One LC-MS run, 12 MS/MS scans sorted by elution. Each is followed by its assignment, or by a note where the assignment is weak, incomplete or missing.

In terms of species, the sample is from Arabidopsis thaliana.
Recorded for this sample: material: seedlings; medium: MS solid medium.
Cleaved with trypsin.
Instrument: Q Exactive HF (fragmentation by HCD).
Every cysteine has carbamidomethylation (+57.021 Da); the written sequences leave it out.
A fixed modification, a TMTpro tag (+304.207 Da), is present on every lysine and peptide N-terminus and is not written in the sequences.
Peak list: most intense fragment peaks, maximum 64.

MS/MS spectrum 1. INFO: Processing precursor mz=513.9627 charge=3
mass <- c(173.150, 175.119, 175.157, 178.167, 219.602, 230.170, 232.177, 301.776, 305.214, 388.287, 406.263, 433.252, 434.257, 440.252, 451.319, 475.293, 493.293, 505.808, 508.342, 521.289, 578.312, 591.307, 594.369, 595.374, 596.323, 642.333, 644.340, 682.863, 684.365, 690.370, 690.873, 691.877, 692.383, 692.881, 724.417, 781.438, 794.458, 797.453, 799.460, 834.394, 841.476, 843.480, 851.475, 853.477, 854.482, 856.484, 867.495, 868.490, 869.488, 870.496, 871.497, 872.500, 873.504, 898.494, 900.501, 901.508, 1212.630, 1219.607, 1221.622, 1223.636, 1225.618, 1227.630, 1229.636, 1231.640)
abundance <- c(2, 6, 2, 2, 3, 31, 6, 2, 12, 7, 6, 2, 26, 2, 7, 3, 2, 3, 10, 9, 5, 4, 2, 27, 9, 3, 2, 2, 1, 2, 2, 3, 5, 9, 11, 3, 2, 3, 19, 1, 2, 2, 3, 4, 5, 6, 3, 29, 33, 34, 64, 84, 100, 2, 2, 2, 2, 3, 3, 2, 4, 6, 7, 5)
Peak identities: 175.12 = y_1, 305.21 = cleaved tag, 475.29 = y_5(2+), 591.31 = b_3, 834.39 = b_5
Peptide candidates:
1) GNDENVKR: good

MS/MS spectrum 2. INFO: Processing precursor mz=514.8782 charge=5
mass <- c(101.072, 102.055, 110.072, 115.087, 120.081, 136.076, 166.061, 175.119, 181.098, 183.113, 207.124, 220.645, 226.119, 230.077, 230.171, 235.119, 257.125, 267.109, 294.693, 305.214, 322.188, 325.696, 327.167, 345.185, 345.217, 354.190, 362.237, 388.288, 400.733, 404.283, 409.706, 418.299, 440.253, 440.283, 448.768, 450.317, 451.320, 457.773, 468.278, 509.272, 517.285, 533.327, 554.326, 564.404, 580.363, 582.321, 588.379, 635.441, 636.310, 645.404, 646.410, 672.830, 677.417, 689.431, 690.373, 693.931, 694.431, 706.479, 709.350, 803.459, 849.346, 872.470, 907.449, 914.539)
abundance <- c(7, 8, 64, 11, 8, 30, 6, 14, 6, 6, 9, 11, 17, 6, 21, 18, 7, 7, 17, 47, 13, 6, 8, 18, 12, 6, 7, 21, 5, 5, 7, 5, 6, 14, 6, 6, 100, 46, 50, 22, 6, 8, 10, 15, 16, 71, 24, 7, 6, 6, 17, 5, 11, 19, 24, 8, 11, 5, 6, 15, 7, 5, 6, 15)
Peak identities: 101.07 = imm(Q), 102.06 = imm(E), 110.07 = imm(H), 136.08 = imm(Y), 207.12 = PH-CO internal, 226.12 = PQ internal, 230.08 = DN internal, 235.12 = PH internal, 257.13 = GQA internal, 267.11 = HE internal, 294.69 = y_2(2+), 305.21 = cleaved tag, 327.17 = PQT internal, 345.22 = y_3(2+), 400.73 = y_4-NH3(2+), 440.25 = LPQT internal, 440.28 = a_1, 448.77 = y_5-H2O(2+), 451.32 = y_1, 457.77 = y_5(2+), 468.28 = b_1, 517.29 = y_11(3+), 554.33 = a_2, 582.32 = b_2, 588.38 = y_2, 672.83 = b_9(2+), 689.43 = y_3, 907.45 = b_5-NH3, 914.54 = y_5
Peptide candidates:
1) YNIDNPHEGQALPQTHK: firm

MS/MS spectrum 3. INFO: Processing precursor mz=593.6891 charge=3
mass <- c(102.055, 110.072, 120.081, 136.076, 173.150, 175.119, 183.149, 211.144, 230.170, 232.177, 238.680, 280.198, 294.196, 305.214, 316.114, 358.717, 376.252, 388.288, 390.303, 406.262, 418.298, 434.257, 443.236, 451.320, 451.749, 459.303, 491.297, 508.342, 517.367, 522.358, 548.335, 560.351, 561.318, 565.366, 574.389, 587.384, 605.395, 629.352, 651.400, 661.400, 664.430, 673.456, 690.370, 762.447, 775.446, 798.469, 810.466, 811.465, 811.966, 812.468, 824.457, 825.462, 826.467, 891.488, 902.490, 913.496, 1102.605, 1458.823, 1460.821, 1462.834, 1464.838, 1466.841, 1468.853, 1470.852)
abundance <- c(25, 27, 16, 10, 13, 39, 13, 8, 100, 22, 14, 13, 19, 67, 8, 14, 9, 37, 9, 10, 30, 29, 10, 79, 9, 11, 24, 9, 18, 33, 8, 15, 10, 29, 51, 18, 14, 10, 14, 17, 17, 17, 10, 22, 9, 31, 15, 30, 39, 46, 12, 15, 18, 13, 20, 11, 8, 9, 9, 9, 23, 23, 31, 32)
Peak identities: 102.06 = imm(E), 120.08 = imm(F), 305.21 = cleaved tag, 406.26 = a_1, 434.26 = b_1, 451.32 = y_1, 491.30 = b_3(2+), 522.36 = y_2, 629.35 = b_5(2+), 651.40 = y_3, 798.47 = y_4, 913.50 = y_5
Peptide candidates:
1) EKDFEAK: firm

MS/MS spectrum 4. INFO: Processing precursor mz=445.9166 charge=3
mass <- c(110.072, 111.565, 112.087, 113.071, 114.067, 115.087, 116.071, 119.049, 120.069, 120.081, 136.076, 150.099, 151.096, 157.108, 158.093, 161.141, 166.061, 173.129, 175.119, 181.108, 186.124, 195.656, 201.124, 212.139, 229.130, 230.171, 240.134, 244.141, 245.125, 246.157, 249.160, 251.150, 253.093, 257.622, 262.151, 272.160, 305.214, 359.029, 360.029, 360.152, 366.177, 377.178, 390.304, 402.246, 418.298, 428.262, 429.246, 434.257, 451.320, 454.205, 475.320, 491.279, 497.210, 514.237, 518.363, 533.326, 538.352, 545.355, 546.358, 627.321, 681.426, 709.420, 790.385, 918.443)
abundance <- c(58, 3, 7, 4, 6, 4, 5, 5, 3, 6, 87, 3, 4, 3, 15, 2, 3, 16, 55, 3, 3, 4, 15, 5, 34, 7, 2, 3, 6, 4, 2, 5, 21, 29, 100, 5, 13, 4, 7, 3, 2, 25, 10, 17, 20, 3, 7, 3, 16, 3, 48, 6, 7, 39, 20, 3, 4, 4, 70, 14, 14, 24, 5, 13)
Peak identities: 110.07 = imm(H), 112.09 = imm(R-NH3), 136.08 = imm(Y), 157.11 = y_1-H2O, 158.09 = y_1-NH3, 175.12 = y_1, 244.14 = y_2-H2O, 245.13 = y_2-NH3, 251.15 = IH internal, 253.09 = HD internal, 257.62 = y_4(2+), 262.15 = y_2, 305.21 = cleaved tag, 360.15 = y_3-NH3, 366.18 = IHD internal, 377.18 = y_3, 390.30 = a_1, 418.30 = b_1, 475.32 = b_2, 497.21 = y_4-NH3, 514.24 = y_4, 518.36 = a_3, 546.36 = b_3, 627.32 = y_5, 681.43 = a_4, 709.42 = b_4, 790.39 = y_6, 918.44 = y_8
Peptide candidates:
1) IGAYIHDSR: firm

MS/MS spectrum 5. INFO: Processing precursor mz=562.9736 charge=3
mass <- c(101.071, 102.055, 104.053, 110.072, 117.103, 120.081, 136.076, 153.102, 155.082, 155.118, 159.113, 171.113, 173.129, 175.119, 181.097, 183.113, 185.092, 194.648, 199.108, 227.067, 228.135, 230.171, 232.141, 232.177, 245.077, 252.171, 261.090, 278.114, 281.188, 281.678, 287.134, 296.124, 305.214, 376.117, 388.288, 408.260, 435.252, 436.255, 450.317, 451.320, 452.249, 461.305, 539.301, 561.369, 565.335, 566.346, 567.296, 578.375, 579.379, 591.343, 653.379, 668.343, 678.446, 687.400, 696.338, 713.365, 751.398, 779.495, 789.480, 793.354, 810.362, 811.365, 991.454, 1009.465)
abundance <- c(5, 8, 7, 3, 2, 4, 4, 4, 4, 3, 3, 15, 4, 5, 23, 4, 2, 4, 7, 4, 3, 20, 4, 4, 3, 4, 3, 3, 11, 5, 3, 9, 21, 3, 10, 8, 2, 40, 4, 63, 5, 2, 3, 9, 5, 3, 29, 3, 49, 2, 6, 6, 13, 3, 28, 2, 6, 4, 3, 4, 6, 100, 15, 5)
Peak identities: 101.07 = imm(Q), 102.06 = imm(E), 104.05 = imm(M), 171.11 = PT-CO internal, 181.10 = PT-H2O internal, 199.11 = PT internal, 227.07 = ED-H2O internal, 228.14 = VQ internal, 245.08 = ED internal, 261.09 = ME internal, 281.68 = y_2-NH3(2+), 305.21 = cleaved tag, 376.12 = MED internal, 408.26 = a_1, 436.26 = b_1, 451.32 = y_1, 539.30 = a_2, 561.37 = y_2-H2O, 567.30 = b_2, 579.38 = y_2, 668.34 = a_3, 678.45 = y_3, 696.34 = b_3, 779.50 = y_4, 793.35 = b_4-H2O, 811.37 = b_4, 991.45 = b_6-H2O, 1009.47 = b_6
Peptide candidates:
1) MMEDPTVQK: firm

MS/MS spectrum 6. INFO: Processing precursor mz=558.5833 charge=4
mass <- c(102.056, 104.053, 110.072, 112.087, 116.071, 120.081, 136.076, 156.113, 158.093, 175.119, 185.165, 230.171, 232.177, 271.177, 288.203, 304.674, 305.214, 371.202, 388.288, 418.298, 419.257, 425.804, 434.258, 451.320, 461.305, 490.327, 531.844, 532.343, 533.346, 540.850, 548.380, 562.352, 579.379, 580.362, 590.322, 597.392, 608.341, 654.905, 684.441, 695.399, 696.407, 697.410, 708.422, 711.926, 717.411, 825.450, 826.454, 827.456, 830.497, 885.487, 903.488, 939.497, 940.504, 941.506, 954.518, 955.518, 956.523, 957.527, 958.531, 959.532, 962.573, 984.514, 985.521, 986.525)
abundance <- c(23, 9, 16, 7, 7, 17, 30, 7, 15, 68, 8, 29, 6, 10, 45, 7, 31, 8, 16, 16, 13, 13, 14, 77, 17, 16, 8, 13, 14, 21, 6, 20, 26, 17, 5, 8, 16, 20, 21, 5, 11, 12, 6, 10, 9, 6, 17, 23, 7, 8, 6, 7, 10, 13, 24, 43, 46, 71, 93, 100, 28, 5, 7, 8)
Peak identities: 102.06 = imm(E), 305.21 = cleaved tag, 418.30 = b_1, 425.80 = b_2(2+), 451.32 = y_1, 490.33 = b_3(2+), 531.84 = b_4-H2O(2+), 540.85 = b_4(2+), 562.35 = y_2-NH3, 579.38 = y_2, 597.39 = b_5(2+), 654.91 = b_6(2+), 708.42 = y_3, 711.93 = b_7(2+)
Peptide candidates:
1) IKETLDNTEQK: firm

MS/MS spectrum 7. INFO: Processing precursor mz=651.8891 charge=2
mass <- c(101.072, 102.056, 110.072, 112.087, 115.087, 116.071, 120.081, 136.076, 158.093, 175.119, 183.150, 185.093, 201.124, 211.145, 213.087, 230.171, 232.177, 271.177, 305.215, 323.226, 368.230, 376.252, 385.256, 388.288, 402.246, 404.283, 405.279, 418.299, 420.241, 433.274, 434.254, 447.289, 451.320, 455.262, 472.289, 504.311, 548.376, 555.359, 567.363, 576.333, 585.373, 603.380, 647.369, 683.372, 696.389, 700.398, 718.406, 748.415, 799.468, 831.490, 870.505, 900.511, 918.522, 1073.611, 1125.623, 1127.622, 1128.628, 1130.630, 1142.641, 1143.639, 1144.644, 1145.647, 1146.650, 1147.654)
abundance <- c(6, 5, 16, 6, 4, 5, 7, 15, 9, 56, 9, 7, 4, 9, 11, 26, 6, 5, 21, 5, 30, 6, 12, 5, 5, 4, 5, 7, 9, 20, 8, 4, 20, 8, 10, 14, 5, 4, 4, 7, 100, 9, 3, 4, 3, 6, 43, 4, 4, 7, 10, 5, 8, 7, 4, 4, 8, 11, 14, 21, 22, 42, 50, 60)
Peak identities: 101.07 = imm(Q), 112.09 = imm(R-NH3), 158.09 = y_1-NH3, 175.12 = y_1, 183.15 = PL-CO internal, 185.09 = SP internal, 201.12 = IS internal, 211.15 = PL internal, 271.18 = y_2-NH3, 305.22 = cleaved tag, 368.23 = y_3-NH3, 385.26 = y_3, 405.28 = a_1, 433.27 = b_1, 455.26 = y_4-NH3, 472.29 = y_4, 504.31 = b_2, 567.36 = y_5-H2O, 585.37 = y_5, 603.38 = b_3, 683.37 = y_6-NH3, 700.40 = y_6, 718.41 = b_4, 799.47 = y_7, 831.49 = b_5, 870.51 = y_8, 900.51 = b_6-H2O, 918.52 = b_6
Peptide candidates:
1) QAVDISPLR: firm

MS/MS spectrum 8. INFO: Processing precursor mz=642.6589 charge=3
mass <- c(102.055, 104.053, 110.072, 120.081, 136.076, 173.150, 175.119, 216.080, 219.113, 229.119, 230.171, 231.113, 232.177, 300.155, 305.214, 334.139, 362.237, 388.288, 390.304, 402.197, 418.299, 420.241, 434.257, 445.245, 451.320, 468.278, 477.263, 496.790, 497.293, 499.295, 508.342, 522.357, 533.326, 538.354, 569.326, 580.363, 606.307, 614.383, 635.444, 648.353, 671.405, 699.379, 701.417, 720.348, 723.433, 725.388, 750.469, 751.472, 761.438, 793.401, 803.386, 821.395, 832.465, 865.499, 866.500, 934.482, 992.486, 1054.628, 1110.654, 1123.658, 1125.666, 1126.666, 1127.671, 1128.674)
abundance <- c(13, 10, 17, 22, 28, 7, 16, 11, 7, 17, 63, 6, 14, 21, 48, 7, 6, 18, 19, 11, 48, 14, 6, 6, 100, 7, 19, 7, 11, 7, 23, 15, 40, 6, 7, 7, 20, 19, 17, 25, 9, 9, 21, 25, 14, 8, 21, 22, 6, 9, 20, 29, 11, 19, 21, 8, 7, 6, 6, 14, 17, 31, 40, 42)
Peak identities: 102.06 = imm(E), 104.05 = imm(M), 136.08 = imm(Y), 305.21 = cleaved tag, 362.24 = b_1, 451.32 = y_1, 477.26 = b_2, 606.31 = b_3, 614.38 = y_2, 701.42 = y_3, 720.35 = b_4, 793.40 = a_5, 803.39 = b_5-H2O, 821.40 = b_5, 934.48 = b_6, 992.49 = y_5
Peptide candidates:
1) GDENTICMSYK: firm

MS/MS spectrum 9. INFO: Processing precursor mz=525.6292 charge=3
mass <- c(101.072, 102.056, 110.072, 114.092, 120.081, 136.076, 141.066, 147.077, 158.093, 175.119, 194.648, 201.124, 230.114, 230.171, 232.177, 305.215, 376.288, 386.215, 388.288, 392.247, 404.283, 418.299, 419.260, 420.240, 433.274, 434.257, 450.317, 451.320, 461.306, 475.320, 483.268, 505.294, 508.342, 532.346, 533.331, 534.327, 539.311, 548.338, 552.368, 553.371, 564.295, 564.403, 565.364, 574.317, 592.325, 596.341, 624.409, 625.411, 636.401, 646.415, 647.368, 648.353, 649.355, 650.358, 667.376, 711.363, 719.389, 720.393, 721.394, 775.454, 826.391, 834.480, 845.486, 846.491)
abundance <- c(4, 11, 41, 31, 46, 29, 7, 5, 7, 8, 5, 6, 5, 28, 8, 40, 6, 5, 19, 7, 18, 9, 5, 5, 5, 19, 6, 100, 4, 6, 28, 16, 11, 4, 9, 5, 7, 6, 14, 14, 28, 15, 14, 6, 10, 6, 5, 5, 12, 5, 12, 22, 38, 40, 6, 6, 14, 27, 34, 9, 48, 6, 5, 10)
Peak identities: 120.08 = imm(F), 305.22 = cleaved tag, 392.25 = b_1, 451.32 = y_1, 548.34 = y_2-NH3, 564.30 = b_3, 565.36 = y_2, 636.40 = y_3, 711.36 = b_4, 826.39 = b_5
Peptide candidates:
1) SGDFDIANK: firm

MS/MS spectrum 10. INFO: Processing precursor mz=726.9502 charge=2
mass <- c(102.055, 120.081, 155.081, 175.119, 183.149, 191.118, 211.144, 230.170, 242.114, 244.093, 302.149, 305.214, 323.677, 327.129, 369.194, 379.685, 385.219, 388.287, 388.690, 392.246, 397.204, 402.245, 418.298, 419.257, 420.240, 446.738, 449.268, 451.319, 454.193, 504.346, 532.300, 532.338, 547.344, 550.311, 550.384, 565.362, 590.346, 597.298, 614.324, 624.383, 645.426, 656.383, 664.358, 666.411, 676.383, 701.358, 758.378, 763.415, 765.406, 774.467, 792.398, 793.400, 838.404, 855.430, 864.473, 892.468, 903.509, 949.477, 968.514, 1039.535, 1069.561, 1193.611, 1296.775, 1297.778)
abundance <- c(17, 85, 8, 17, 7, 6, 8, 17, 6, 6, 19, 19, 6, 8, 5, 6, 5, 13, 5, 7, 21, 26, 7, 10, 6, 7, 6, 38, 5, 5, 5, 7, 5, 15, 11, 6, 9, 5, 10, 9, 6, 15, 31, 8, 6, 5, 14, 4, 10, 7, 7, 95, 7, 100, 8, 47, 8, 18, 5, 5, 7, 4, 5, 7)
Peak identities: 102.06 = imm(E), 305.21 = cleaved tag, 419.26 = b_1, 451.32 = y_1, 504.35 = a_2, 532.34 = b_2, 550.38 = y_2, 645.43 = b_3, 774.47 = b_4, 903.51 = b_5
Peptide candidates:
1) NLLEEVK: fair
2) LGVAEEVK: speculative
Different peptides fit this precursor.
Apparently also in the isolation window: SGTNEVFATLPGSPDNIR/3 at m/z 727.05, with 175.12 = y_1, 402.25 = y_3, 449.27 = b_2, 550.31 = b_3, 614.32 = y_5, 664.36 = b_4, 701.36 = y_6, 758.38 = y_7, 793.40 = b_5, 855.43 = y_8, 892.47 = b_6, 968.51 = y_9, 1039.54 = b_7, 1069.56 = y_10

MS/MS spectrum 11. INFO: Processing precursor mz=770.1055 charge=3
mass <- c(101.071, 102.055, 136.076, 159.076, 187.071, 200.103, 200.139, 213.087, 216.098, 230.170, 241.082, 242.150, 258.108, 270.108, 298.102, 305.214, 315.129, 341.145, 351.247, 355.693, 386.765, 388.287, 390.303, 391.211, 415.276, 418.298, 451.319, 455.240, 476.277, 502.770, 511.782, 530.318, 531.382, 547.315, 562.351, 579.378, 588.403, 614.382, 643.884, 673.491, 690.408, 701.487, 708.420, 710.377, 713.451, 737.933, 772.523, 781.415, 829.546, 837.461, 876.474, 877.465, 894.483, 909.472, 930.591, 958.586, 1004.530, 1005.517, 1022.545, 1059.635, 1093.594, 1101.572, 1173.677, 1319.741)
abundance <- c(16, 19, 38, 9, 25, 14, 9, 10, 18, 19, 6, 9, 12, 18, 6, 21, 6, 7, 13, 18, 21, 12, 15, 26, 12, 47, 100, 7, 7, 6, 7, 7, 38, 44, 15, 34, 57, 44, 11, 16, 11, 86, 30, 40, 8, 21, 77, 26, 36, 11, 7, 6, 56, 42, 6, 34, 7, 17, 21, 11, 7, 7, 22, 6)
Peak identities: 101.07 = imm(Q), 102.06 = imm(E), 159.08 = GE-CO internal, 187.07 = GE internal, 216.10 = TN internal, 242.15 = IQ internal, 258.11 = EQ internal, 305.21 = cleaved tag, 315.13 = QGE internal, 390.30 = a_1, 418.30 = b_1, 451.32 = y_1, 502.77 = y_6-H2O(2+), 531.38 = b_2, 562.35 = y_2-NH3, 579.38 = y_2, 588.40 = b_3, 673.49 = a_4, 690.41 = y_3-H2O, 701.49 = b_4, 708.42 = y_3, 772.52 = b_5, 829.55 = b_6, 837.46 = y_4, 876.47 = y_5-H2O, 877.47 = y_5-NH3, 894.48 = y_5, 930.59 = a_7, 958.59 = b_7, 1004.53 = y_6-H2O, 1005.52 = y_6-NH3, 1022.55 = y_6, 1059.64 = b_8, 1173.68 = b_9
Peptide candidates:
1) LIGLAGETNIQGEEQK: firm

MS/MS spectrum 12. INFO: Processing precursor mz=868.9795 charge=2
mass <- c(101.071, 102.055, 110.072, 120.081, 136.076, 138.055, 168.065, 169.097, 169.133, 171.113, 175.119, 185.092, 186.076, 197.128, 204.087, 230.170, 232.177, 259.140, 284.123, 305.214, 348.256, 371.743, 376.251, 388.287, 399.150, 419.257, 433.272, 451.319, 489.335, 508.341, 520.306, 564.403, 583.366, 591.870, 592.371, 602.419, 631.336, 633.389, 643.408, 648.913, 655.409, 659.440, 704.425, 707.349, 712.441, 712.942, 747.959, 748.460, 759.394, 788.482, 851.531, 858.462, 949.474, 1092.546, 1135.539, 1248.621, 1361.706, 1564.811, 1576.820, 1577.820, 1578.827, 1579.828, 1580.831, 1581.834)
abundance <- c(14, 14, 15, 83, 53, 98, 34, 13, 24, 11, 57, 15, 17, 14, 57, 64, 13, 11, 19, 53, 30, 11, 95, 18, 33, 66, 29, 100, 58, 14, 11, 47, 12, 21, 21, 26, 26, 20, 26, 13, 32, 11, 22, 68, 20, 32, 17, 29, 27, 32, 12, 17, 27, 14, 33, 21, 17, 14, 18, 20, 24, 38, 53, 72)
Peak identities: 102.06 = imm(E), 175.12 = y_1, 259.14 = y_2-NH3, 305.21 = cleaved tag, 348.26 = a_1, 376.25 = b_1, 489.34 = b_2, 602.42 = b_3, 659.44 = b_4, 707.35 = y_6, 788.48 = b_5, 949.47 = y_8, 1135.54 = y_10, 1248.62 = y_11, 1361.71 = y_12
Peptide candidates:
1) ALLGEIEGTCITR: firm